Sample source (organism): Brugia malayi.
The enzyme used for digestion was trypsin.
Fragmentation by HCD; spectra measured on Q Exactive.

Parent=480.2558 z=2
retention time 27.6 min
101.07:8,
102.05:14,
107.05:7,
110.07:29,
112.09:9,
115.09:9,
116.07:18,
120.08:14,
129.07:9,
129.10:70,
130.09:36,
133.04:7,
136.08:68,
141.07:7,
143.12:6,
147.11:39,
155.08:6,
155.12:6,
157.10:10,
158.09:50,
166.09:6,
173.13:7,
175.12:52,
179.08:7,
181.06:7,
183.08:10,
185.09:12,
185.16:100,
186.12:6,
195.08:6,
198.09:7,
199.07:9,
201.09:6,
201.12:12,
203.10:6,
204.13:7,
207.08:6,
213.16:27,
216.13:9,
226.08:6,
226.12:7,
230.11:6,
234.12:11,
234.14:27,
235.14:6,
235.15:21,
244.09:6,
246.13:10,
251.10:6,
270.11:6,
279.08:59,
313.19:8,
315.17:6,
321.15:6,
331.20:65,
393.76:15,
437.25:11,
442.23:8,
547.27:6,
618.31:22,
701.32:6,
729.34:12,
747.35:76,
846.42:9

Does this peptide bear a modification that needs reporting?
No, nothing to report.

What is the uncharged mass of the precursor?
Neutral mass = 2 × (m/z − 1.00728) = 958.497 Da.

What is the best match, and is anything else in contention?
LVEASEPSK
ID confidence: 99%
Lower-ranked matches: none found

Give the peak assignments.
185.16 [a2] | 747.35 [y7] | 129.10 [y1-H2O] | 331.20 [y3] | 147.11 [y1] | 130.09 [y1-NH3] | 234.14 [y2] | 213.16 [b2] | 618.31 [y6] | 102.05 [imm(E)] | 729.34 [y7-H2O] | 846.42 [y8] | 216.13 [y2-H2O] | 313.19 [y3-H2O] | 442.23 [y4-H2O] | 547.27 [y5]

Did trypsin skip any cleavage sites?
No, none.